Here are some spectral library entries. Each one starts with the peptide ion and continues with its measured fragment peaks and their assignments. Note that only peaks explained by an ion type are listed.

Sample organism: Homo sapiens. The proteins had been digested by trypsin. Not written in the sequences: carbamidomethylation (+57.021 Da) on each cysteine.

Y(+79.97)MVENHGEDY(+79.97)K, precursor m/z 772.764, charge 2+
390.143	76	y2
446.151	18	a3
474.147	21	b3
487.158	36	y3-H2O
505.169	65	y3
651.247	57	y10^2+
691.245	40	y5
763.752	50	parent-H2O^2+
764.248	100	parent-NH3^2+
911.325	33	b7
925.300	39	y7-NH3
942.340	23	y7
1040.357	25	b8
1071.366	18	y8
1155.384	91	b9
1170.445	16	y9
Confidence: 99%